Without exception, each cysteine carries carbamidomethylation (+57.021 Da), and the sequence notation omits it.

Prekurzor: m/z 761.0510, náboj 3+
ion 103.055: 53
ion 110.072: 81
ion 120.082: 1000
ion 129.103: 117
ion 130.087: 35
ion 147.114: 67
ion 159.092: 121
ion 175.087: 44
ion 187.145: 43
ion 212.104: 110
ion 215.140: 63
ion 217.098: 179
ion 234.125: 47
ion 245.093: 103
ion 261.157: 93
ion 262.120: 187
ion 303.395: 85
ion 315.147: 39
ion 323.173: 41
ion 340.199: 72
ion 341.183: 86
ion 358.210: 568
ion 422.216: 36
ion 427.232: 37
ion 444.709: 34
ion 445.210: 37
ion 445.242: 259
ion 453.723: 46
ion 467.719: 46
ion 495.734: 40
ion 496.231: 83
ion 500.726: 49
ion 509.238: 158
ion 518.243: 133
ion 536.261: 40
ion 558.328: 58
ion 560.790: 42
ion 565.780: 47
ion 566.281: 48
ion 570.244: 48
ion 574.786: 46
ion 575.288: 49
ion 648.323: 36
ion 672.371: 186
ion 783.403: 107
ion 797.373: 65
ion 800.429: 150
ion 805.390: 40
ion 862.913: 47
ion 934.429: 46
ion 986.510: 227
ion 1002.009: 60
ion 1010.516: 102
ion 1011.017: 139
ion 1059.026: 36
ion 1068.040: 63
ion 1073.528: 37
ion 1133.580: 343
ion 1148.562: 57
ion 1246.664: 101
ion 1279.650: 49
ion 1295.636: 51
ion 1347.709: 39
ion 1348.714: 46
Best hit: FNGGGHINHTIFWQNLSPNK
Conf.: near certain
Modified residues: none | Molecular formula: C104H149N31O28 | Theoretical neutral mass: 2280.1188 Da | Mass error: +5.4 ppm | Share of listed intensity explained: 85% | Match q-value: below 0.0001 | From protein: Superoxide dismutase [Mn], mitochondrial (Sod2, Q00637) | Protein positions: 83-102 | Stretches of unproven order: F1-N2, G3-H6, I7-N8
Identified fragments: 147.114 y_1+, 261.157 y_2+, 358.210 y_3+, 445.242 y_4+, 558.328 y_5+, 672.371 y_6+, 800.429 y_7+, 986.510 y_8+, 1133.580 y_9+, 1246.664 y_10+, 1347.709 y_11+, 1010.516 y_18++, 262.120 b_2+, 570.244 b_6+, 797.373 b_8+, 934.429 b_9+, 467.719 b_9++, 518.243 b_10++, 1148.562 b_11+, 574.786 b_11++, 1295.636 b_12+, 648.323 b_12++, 805.390 b_14++, 129.103 y_1-H2O+, 130.087 y_1-NH3+, 340.199 y_3-H2O+, 341.183 y_3-NH3+, 427.232 y_4-H2O+, 783.403 y_7-NH3+, 1002.009 y_18-NH3++, 245.093 b_2-NH3+, 509.238 b_10-H2O++, 565.780 b_11-H2O++, 234.125 a_2+, 187.145 int(TI-CO), 212.104 int(PN), 215.140 int(TI), 315.147 int(WQ), 422.216 int(GHIN), 110.072 H immonium, 120.082 F immonium, 159.092 W immonium, 566.281 b_11-H2O++ 13C, 575.288 b_11++ 13C, 1011.017 y_18++ 13C, 1348.714 y_11+ 13C

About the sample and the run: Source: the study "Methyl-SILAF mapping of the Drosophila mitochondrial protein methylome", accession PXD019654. This sample is of Drosophila melanogaster origin. Larvae grown on holidic food with light or isotope-labelled serine; total larval proteins reduced, alkylated, trypsin-digested, desalted on C18; LC-MS/MS on Q Exactive HF. Proteins were subjected to digestion with trypsin. The peptide ions were fragmented by HCD.